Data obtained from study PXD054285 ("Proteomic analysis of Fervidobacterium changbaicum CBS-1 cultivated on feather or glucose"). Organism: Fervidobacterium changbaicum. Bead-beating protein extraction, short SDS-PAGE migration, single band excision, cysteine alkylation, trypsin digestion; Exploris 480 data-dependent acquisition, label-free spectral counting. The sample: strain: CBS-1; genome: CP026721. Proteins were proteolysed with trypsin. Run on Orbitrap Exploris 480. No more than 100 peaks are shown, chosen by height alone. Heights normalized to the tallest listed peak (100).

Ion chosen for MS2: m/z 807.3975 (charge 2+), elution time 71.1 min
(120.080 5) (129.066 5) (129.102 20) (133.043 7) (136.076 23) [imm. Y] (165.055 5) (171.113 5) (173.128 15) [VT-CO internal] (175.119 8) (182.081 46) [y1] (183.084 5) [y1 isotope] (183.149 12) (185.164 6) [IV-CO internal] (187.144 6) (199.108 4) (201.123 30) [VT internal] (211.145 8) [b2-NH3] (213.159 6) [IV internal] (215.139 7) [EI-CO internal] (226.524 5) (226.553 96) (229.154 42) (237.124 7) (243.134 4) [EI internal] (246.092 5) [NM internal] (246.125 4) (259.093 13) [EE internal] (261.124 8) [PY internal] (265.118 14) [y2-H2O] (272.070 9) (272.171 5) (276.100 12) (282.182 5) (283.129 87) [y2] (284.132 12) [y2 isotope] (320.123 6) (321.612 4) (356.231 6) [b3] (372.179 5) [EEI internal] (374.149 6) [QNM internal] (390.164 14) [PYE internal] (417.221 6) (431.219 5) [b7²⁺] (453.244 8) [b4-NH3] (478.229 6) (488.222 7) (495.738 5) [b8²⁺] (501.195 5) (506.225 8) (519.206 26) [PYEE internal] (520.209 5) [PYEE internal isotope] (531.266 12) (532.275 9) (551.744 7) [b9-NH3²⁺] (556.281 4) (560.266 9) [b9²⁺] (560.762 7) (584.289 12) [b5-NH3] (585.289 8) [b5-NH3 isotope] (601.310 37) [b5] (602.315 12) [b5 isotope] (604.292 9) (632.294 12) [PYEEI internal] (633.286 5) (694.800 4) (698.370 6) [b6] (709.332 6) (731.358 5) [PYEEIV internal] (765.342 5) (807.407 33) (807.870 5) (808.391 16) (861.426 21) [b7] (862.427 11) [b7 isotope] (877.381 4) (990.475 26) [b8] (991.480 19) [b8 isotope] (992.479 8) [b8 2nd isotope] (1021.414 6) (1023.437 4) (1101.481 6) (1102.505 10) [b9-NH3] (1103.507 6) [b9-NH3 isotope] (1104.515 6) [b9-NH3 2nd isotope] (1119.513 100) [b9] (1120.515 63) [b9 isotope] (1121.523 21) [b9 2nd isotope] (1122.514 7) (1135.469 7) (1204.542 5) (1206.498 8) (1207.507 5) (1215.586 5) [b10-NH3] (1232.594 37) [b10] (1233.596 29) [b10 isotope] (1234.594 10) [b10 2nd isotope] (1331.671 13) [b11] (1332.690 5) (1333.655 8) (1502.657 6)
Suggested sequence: KVQNMPYEEIVTY
Estimated confidence: 99%
Mods: none | Chemical formula: C73H112N16O23S | Theoretical neutral mass: 1612.7807 Da | Explained intensity: 64% | Species: Fervidobacterium changbaicum | Neutral mass: 1612.780 Da | Cleavage: one end was not made by the enzyme